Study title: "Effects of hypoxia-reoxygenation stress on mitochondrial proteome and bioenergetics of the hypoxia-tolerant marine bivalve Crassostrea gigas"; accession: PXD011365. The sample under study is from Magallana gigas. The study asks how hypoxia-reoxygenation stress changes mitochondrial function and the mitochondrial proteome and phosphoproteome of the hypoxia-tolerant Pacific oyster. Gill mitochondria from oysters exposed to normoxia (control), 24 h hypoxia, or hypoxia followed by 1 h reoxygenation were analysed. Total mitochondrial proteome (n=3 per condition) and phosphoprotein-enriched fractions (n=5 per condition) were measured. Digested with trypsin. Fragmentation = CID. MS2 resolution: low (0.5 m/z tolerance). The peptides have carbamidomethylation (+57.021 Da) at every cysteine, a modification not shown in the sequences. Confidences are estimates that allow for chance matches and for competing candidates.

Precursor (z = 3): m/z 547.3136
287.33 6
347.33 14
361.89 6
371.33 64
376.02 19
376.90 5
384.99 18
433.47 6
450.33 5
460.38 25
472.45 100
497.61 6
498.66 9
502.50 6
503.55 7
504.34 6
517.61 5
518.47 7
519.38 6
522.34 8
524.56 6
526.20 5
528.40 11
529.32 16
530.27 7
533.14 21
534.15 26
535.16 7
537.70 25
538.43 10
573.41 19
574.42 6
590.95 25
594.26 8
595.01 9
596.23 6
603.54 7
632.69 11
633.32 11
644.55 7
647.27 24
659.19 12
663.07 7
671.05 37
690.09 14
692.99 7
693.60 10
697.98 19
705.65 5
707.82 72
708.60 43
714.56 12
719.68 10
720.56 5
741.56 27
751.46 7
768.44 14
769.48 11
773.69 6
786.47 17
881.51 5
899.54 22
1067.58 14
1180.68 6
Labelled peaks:
371.33 → y7^2
741.56 → y7
460.38 → y4
590.95 → b11^2
899.54 → b8
573.41 → y5
697.98 → b13^2
384.99 → b7-H2O^2
786.47 → b7
347.33 → y3
768.44 → b7-H2O
1067.58 → b10
714.56 → y13^2
644.55 → y6
1180.68 → b11
574.42 → y5 M+1
287.33 → y5^2
450.33 → b8^2
881.51 → b8-H2O
Leading candidate: VIDITEDLPALITAR (firm)
Monoisotopic mass: 1638.9192 Da
Matched intensity: 33%
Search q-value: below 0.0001
Precursor neutral mass: 1638.919 Da